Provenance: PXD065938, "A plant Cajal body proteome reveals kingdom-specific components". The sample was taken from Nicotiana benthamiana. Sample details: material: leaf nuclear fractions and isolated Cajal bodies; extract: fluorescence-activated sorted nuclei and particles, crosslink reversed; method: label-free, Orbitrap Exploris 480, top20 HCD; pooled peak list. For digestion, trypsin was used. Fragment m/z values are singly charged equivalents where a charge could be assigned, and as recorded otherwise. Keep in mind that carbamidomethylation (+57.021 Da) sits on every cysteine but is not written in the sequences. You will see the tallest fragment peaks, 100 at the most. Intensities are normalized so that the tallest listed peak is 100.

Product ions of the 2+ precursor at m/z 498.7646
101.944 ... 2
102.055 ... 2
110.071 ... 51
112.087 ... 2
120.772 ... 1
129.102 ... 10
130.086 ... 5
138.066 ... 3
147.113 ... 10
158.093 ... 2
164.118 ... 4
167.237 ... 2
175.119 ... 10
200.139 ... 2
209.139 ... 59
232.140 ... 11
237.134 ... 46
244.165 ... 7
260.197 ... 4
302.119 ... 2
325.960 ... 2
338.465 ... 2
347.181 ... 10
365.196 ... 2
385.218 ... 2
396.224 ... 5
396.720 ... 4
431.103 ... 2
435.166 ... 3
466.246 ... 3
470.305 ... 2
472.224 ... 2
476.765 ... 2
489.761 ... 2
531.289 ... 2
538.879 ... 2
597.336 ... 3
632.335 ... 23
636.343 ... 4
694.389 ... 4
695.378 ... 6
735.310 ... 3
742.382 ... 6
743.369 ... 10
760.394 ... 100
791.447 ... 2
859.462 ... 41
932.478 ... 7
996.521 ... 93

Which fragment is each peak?
175.119 y1 +R | 232.140 y2 +G | 531.289 y5 +AVE | 632.335 y6 +T | 760.394 y7 +Q | 859.462 y8 +V | 237.134 b2 +HV | 365.196 b3 +Q | 466.246 b4 +T | 636.343 b6 +AV | 158.093 y1-NH3 | 742.382 y7-H2O | 743.369 y7-NH3 | 347.181 b3-H2O | 209.139 a2 | 489.761 prec-H2O++ | 996.521 prec | 102.055 imm(E) | 110.071 imm(H) | 112.087 imm(R-NH3)

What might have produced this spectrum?
1. HVQTAVEGR (prob. 99%)

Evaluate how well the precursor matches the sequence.
The calculated m/z equals 498.7647; accordingly, the error equals -0.2 ppm.